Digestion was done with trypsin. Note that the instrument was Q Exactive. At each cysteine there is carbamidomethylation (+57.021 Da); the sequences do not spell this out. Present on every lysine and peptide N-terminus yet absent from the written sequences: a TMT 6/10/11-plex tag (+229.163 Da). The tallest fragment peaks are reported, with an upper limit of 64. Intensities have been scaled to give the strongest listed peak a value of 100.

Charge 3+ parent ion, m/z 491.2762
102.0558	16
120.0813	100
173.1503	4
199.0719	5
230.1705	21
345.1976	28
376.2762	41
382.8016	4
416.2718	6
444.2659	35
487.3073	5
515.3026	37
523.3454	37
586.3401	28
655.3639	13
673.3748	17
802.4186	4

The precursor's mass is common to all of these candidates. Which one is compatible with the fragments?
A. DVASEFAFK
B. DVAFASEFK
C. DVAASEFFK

Candidate C: DVAASEFFK. Tally of matched b and y ions: 5 for A, 5 for B and 8 for C.

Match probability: 99%
Peak labels: 376.28 -> y(1), 523.35 -> y(2), 345.20 -> b(1), 444.27 -> b(2), 515.30 -> b(3), 586.34 -> b(4), 673.37 -> b(5), 802.42 -> b(6), 655.36 -> b(5)-18, 416.27 -> a(2), 487.31 -> a(3), 102.06 -> immonium E, 120.08 -> immonium F, 230.17 -> whole tag